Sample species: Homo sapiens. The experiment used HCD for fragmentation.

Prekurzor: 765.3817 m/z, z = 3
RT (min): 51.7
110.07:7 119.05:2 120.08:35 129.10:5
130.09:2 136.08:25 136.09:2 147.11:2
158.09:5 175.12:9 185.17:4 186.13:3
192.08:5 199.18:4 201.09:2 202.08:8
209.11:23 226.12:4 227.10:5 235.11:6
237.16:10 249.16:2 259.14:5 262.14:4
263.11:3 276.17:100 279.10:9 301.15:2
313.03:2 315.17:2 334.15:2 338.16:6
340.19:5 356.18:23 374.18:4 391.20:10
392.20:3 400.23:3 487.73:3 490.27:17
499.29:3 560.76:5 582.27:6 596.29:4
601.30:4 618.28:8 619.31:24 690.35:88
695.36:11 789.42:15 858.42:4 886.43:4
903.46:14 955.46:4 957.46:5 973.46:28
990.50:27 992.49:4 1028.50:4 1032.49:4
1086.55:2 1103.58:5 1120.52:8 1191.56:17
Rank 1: AHFPELYDFALSNVAEVDTR
ID confidence: 0.99
Alternatives: none close
Elemental formula: C104H152N26O33; Calculated mass: 2293.1015 Da; Precursor mass error: +9.5 ppm; Species: Homo sapiens; Observed mass: 2293.123 Da; Order not fixed by the main ion series: A1-H2, P4-E5
Annotation: 110.07 (imm. H), 120.08 (imm. F), 136.08 (imm. Y), 158.09 (y1-NH3), 175.12 (y1), 201.09 (internal AE), 202.08 (internal SN), 209.11 (b2), 227.10 (internal PE), 235.11 (internal DF-CO), 259.14 (y2-NH3), 263.11 (internal DF), 276.17 (y2), 279.10 (internal YD), 301.15 (y5-H2O++), 315.17 (internal LSN), 334.15 (internal DFA), 338.16 (b3-H2O), 340.19 (internal PEL), 356.18 (b3), 374.18 (y3-NH3), 391.20 (y3), 490.27 (y4), 560.76 (b9++), 582.27 (b5), 596.29 (b10++), 601.30 (y5-H2O), 618.28 (internal PELYD), 619.31 (y5), 690.35 (y6), 695.36 (b6), 789.42 (y7), 858.42 (b7), 886.43 (y8-NH3), 903.46 (y8), 973.46 (b8), 990.50 (y9), 1086.55 (y10-NH3), 1103.58 (y10), 1120.52 (b9), 1191.56 (b10)